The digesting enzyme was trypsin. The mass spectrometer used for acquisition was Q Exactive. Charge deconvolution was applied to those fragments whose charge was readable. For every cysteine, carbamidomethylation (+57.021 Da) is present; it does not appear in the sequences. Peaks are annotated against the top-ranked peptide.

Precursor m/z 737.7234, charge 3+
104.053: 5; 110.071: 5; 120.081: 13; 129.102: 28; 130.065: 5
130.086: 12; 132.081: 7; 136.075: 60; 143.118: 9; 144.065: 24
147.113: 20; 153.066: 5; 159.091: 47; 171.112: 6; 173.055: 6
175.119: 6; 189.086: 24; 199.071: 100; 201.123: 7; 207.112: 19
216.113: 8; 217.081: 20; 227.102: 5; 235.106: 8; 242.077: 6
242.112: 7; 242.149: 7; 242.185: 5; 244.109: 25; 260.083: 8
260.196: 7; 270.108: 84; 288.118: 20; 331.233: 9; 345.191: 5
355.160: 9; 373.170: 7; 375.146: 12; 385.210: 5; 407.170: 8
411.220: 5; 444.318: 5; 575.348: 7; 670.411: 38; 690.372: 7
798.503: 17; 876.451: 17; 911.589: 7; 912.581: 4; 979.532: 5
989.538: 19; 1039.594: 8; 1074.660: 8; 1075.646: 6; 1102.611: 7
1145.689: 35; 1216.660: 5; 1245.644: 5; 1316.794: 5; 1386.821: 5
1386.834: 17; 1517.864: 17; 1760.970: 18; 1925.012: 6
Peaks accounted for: 147.113 y1, 260.196 y2, 331.233 y3, 444.318 y4, 670.411 y6, 798.503 y7, 911.589 y8, 1074.660 y9, 1145.689 y10, 1386.834 y13, 1517.864 y14, 1760.970 y16, 217.081 b2, 288.118 b3, 129.102 y1-18, 130.086 y1-17, 242.185 y2-18, 199.071 b2-18, 270.108 b3-18, 189.086 a2, 143.118 int. GI-28, 171.112 int. GI, 207.112 int. AY-28, 216.113 int. GW-28, 227.102 int. PE, 235.106 int. AY, 242.149 int. AGI, 244.109 int. GW, 375.146 int. GWM, 407.170 int. YGW, 411.220 int. PEIA, 104.053 imm(M), 136.075 imm(Y), 159.091 imm(W)
Rank 1: DTAYGWMAGIAYLKPEIALK [almost certain, 99%]
Monoisotopic mass: 2210.1446 Da
Bond coverage: 14 of 19
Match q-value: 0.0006
Precursor neutral mass: 2210.148 Da